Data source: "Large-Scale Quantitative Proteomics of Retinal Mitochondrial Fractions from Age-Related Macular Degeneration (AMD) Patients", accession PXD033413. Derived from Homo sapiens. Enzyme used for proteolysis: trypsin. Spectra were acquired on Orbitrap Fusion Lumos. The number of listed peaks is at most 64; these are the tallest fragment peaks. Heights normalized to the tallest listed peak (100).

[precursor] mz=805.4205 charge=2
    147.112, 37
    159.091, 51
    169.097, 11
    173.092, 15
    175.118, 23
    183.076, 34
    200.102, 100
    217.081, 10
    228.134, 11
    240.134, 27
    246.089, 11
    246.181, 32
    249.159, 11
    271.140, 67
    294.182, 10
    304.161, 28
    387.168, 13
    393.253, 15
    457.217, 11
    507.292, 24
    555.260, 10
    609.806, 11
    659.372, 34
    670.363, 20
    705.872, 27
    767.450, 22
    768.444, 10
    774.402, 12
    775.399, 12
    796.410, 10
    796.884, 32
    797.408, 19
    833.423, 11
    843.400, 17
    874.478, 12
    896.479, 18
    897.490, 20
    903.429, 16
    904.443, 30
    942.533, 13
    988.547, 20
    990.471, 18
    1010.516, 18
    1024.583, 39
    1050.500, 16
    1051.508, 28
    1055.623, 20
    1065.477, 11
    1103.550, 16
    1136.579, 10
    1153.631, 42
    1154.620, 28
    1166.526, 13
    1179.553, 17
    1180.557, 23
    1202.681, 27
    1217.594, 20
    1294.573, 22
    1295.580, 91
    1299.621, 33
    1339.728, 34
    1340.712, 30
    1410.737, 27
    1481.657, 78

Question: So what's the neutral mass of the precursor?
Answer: From (m/z − 1.00728) × 2 we get 1608.826 Da.

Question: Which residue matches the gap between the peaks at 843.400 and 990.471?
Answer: The residue mass of phenylalanine (F) is 147.068, which matches the gap of 147.071.

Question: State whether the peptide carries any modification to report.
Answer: The answer is no.

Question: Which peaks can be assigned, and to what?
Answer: y1 = 147.11, imm(W) = 159.09, b2-NH3 = 183.08, b2 = 200.10, internal IN = 228.13, y2 = 246.18, b3 = 271.14, internal AWE = 387.17, y3 = 393.25, b4 = 457.22, y4 = 507.29, y10^2 = 670.36, y11^2 = 705.87, y6 = 767.45, precursor-H2O^2 = 796.41, b7 = 843.40, y7 = 896.48, y7 13C = 897.49, b8 = 990.47, y8 = 1024.58, b9 = 1103.55, y9 = 1153.63, b10 = 1217.59, y11 = 1410.74

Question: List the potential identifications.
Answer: AQAWEKEFINFVK
Conf.: 99%
Probable second peptide in the scan: KWDEFEDILEER, charge 2, m/z 804.88; its peaks: y1 = 175.12, y2 = 304.16, y5 = 659.37, y6 = 774.40, y9 = 1179.55, y10 = 1294.57